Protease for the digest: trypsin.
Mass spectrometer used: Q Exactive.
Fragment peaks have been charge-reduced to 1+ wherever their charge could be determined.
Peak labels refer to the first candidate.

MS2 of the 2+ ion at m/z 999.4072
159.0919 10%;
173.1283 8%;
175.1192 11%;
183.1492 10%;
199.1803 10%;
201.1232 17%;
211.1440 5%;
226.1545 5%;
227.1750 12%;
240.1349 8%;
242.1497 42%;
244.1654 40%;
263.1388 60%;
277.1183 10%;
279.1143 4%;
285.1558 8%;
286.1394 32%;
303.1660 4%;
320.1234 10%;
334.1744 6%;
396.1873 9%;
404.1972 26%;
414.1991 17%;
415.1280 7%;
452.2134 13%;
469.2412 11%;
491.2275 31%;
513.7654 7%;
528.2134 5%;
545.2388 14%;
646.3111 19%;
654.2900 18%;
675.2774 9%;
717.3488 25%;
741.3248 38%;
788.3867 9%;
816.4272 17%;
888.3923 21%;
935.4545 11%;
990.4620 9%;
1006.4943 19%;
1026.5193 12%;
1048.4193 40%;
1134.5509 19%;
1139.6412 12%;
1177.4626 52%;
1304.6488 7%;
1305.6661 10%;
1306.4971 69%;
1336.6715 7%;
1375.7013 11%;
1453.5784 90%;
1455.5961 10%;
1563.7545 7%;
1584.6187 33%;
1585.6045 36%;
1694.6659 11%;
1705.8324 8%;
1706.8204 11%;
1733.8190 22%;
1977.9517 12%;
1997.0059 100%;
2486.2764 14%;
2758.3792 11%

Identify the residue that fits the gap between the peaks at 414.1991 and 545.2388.
The gap equals 131.0397 and corresponds to methionine (M), which has a residue mass of 131.0405.

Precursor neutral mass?
From (m/z − 1.00728) × 2 we get 1996.800 Da.

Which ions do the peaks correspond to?
* 244.1654 = y2 +PK
* 404.1972 = y3 +C[Carbamidomethyl]
* 491.2275 = y4 +S
* 654.2900 = y5 +Y
* 741.3248 = y6 +S
* 888.3923 = y7 +F
* 1048.4193 = y8 +C[Carbamidomethyl]
* 1177.4626 = y9 +E
* 1306.4971 = y10 +E
* 1453.5784 = y11 +F
* 1584.6187 = y12 +M
* 286.1394 = b3 +GDL
* 414.1991 = b4 +Q
* 545.2388 = b5 +M
* 226.1545 = y2-H2O
* 1694.6659 = y13-H2O
* 396.1873 = b4-H2O
* 528.2134 = b5-NH3
* 675.2774 = b6-NH3
* 242.1497 = internal LQ
* 277.1183 = internal FE
* 279.1143 = internal MF

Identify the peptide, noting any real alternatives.
GDLQMFEEC[Carbamidomethyl]FSYSC[Carbamidomethyl]PK
Reliability: high, 99%
Could also be: none

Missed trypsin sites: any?
No site was missed.

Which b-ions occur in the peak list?
b3, b4 and b5.